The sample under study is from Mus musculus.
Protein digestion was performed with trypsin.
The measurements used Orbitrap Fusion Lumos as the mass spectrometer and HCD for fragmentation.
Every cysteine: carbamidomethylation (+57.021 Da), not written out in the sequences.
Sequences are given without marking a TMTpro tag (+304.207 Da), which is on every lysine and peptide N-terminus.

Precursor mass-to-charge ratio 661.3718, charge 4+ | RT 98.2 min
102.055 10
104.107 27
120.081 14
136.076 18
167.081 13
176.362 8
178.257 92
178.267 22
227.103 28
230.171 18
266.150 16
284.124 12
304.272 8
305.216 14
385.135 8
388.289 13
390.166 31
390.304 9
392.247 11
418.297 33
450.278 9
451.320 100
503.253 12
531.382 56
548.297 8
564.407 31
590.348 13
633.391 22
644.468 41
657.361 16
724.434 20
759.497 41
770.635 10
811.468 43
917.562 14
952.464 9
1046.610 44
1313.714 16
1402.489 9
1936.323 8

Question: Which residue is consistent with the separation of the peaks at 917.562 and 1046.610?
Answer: Subtraction gives 129.048, which matches the residue mass of glutamate (E) (129.043).

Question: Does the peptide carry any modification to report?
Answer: Negative.

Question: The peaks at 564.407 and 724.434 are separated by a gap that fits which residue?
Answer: The residue matching the gap of 160.027 is cysteine (C) with carbamidomethylation, residue mass 160.031.

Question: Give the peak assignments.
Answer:
451.320 → y(1)
564.407 → y(2)
724.434 → y(3)
811.468 → y(4)
1313.714 → y(8)
657.361 → y(8) 2+
418.297 → b(1)
531.382 → b(2)
644.468 → b(3)
759.497 → b(4)
917.562 → b(6)
1046.610 → b(7)
390.304 → a(1)
227.103 → internal EP
284.124 → internal GEP
390.166 → internal PEY
503.253 → internal PEYI
102.055 → Imm-E
136.076 → Imm-Y
305.216 → cleaved tag

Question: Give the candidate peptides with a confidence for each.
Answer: ILIDTGEPSVPEYISCLK
Confidence: high, 99%

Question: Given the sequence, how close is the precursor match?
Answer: With a calculated m/z of 661.3706, the error comes to +1.8 ppm.

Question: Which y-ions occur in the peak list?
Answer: y1, y2, y3, y4 and y8.